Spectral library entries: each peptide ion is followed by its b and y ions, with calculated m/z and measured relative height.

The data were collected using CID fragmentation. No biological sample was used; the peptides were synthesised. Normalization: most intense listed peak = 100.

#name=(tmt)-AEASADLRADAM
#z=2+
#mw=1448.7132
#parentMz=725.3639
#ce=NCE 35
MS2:
301.207 : 3 "b1"
430.250 : 7 "b2"
501.287 : 4 "b3"
522.288 : 5 "b8++"
557.806 : 1 "b9++"
588.319 : 4 "b4"
615.320 : 28 "b10++"
650.838 : 4 "b11++"
659.356 : 11 "b5"
676.345 : 89 "y6"
774.383 : 100 "b6"
791.372 : 1 "y7"
887.467 : 4 "b7"
949.441 : 2 "y9"
1020.478 : 5 "y10"
1149.521 : 3 "y11"

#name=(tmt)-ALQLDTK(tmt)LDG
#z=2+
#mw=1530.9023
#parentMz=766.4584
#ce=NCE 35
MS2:
301.207 : 7 "b1"
414.291 : 7 "b2"
542.350 : 9 "b3"
614.887 : 14 "b7++"
616.358 : 2 "y9++"
655.434 : 6 "b4"
661.408 : 3 "y4"
671.429 : 14 "b8++"
728.942 : 100 "b9++"
770.461 : 5 "b5"
871.509 : 1 "b6"
877.483 : 6 "y6"
990.567 : 6 "y7"
1118.625 : 3 "y8"
1231.710 : 4 "y9"

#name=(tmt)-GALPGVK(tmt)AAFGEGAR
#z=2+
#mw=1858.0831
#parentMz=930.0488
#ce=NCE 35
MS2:
287.192 : 4 "b1"
303.178 : 7 "y3"
358.229 : 22 "b2"
471.313 : 44 "b3"
489.242 : 6 "y5"
541.360 : 4 "b7++"
568.366 : 4 "b4"
576.879 : 3 "b8++"
612.397 : 6 "b9++"
617.859 : 2 "y10++"
625.387 : 4 "b5"
636.310 : 7 "y6"
685.932 : 8 "b10++"
694.896 : 56 "y12++"
707.347 : 9 "y7"
714.442 : 4 "b11++"
724.456 : 12 "b6"
751.438 : 18 "y13++"
778.384 : 26 "y8"
786.957 : 6 "y14++"
807.474 : 5 "b13++"
842.993 : 16 "b14++"
1081.713 : 10 "b7"
1135.642 : 11 "y9"
1152.750 : 7 "b8"
1223.788 : 5 "b9"
1234.711 : 4 "y10"
1291.732 : 5 "y11"
1370.856 : 8 "b10"
1388.785 : 100 "y12"
1427.877 : 3 "b11"
1501.869 : 15 "y13"
1556.920 : 17 "b12"
1572.906 : 3 "y14"
1613.942 : 2 "b13"
1684.979 : 12 "b14"

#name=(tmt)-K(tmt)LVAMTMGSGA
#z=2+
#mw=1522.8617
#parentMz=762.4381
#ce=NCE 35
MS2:
291.130 : 1 "y4"
422.170 : 6 "y5"
501.333 : 22 "b5++"
523.218 : 3 "y6"
551.857 : 55 "b6++"
587.428 : 9 "b1"
617.377 : 35 "b7++"
645.888 : 98 "b8++"
654.259 : 3 "y7"
689.404 : 100 "b9++"
700.512 : 8 "b2"
717.914 : 35 "b10++"
725.296 : 2 "y8"
799.581 : 17 "b3"
870.618 : 17 "b4"
1001.658 : 19 "b5"
1102.706 : 14 "b6"
1233.746 : 5 "b7"
1290.768 : 3 "b8"

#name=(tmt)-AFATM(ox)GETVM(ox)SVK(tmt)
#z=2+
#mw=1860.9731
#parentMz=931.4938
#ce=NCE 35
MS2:
301.207 : 28 "b1"
376.276 : 100 "y1"
448.276 : 44 "b2"
475.344 : 22 "y2"
519.313 : 39 "b3"
562.376 : 39 "y3"
620.361 : 39 "b4"
621.817 : 11 "y9++"
709.412 : 44 "y4"
767.396 : 28 "b5"
781.394 : 6 "y12++"
808.480 : 17 "y5"
824.417 : 17 "b6"
909.528 : 56 "y6"
953.460 : 22 "b7"
1038.570 : 6 "y7"
1054.508 : 17 "b8"
1095.592 : 44 "y8"
1153.576 : 44 "b9"
1242.627 : 22 "y9"
1300.611 : 17 "b10"
1343.675 : 17 "y10"
1387.644 : 6 "b11"
1414.712 : 22 "y11"
1486.712 : 50 "b12"
1561.780 : 22 "y12"

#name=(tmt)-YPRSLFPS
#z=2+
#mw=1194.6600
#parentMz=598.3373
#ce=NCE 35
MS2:
203.103 : 42 "y2"
350.171 : 16 "y3"
353.698 : 4 "y6++"
367.213 : 15 "b4++"
393.234 : 46 "b1"
402.224 : 1 "y7++"
423.755 : 27 "b5++"
463.255 : 2 "y4"
490.286 : 5 "b2"
497.290 : 86 "b6++"
545.816 : 98 "b7++"
550.287 : 7 "y5"
646.387 : 5 "b3"
706.388 : 2 "y6"
733.419 : 3 "b4"
803.441 : 100 "y7"
846.503 : 13 "b5"
993.572 : 52 "b6"